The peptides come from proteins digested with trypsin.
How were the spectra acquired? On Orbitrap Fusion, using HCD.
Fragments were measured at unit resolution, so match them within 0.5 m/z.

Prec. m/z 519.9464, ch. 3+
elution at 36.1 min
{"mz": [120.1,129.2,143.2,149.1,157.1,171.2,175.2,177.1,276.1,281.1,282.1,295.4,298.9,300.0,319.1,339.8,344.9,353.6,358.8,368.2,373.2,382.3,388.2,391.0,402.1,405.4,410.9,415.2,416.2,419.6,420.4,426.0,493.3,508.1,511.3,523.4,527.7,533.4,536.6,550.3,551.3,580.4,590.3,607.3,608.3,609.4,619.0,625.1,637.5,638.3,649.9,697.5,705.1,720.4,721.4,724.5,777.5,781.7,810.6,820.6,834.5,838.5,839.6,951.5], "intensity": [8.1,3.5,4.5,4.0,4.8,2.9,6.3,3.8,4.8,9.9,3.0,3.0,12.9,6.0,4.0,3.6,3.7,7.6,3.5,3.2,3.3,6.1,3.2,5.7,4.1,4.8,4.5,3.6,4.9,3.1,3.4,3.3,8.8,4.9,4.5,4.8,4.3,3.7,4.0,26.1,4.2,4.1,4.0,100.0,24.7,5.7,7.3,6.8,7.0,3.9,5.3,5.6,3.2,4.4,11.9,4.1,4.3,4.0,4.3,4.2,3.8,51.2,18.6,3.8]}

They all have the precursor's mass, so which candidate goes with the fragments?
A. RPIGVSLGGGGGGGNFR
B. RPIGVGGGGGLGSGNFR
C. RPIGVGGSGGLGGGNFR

Option: C; peptide: RPIGVGGSGGLGGGNFR. b and y ion matches: 12 for A, 8 for B and 20 for C.

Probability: 99%
Matched peaks: F immonium at 120.1, a1 at 129.2, y1 at 175.2, y4 at 493.3, b5 at 523.4, y5 at 550.3, y5 M+1 at 551.3, b6 at 580.4, y6-NH3 at 590.3, y6 at 607.3, y6 M+1 at 608.3, b15++ at 619.0, b7 at 637.5, y7 at 720.4, b8 at 724.5, y8 at 777.5, y9 at 834.5, b10 at 838.5, b10 M+1 at 839.6, b11 at 951.5